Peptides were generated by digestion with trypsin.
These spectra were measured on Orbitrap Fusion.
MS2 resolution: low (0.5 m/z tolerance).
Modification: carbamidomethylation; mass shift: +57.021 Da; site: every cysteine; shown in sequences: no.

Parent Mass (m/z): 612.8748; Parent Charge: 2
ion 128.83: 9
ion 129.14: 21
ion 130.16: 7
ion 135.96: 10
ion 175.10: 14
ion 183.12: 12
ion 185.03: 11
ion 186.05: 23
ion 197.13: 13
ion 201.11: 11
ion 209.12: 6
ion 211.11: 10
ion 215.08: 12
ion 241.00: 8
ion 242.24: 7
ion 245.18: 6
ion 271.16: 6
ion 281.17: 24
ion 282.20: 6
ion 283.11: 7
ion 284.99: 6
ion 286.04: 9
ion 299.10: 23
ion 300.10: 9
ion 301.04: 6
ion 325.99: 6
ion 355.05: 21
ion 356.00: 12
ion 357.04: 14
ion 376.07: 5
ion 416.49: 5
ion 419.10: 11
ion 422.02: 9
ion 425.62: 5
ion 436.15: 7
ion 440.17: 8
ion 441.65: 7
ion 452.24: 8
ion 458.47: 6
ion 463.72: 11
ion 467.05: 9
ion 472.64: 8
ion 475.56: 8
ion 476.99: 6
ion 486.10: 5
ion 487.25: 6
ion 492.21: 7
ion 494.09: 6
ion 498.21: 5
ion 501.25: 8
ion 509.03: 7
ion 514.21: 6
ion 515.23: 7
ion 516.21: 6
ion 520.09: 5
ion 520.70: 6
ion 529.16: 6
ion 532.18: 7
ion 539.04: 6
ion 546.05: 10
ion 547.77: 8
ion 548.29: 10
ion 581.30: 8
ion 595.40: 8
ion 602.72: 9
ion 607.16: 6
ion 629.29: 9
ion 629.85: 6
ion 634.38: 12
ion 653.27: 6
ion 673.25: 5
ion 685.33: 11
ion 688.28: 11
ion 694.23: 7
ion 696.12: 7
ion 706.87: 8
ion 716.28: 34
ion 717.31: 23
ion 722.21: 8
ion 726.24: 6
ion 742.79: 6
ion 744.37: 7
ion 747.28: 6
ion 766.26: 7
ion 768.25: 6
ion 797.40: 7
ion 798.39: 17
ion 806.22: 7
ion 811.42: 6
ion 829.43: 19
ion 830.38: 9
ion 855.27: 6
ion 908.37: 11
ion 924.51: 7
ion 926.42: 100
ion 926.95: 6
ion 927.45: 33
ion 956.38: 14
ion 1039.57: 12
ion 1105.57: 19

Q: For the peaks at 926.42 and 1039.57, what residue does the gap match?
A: The residue matching the gap of 113.15 is leucine or isoleucine (L/I), residue mass 113.08.

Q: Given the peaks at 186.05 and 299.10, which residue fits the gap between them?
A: The gap equals 113.05 and corresponds to leucine or isoleucine (L/I), which has a residue mass of 113.08.

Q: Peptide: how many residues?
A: 12 amino acid residues.

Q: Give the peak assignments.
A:
* 175.10 = y1 +R
* 501.25 = y4 +VVQ
* 629.29 = y6 +AG
* 716.28 = y7 +S
* 829.43 = y8 +I
* 926.42 = y9 +P
* 463.72 = y9(2+)
* 1039.57 = y10 +L
* 186.05 = b2 +GK
* 299.10 = b3 +L
* 286.04 = y2-NH3
* 811.42 = y8-H2O
* 281.17 = b3-H2O
* 492.21 = b5-NH3
* 271.16 = a3
* 830.38 = y8 iso1

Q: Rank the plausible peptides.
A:
1. GKLPISAGVVQR [firm, 99%]

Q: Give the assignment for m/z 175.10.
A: The ion observed at m/z 175.10 is y1. It represents the last residue (R), charge 1+.

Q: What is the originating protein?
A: Uncharacterized protein (Tery_3997, Q10XK4), residues 352 to 363.

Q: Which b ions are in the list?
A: b2 and b3.

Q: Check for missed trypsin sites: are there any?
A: 1 skipped, after K2.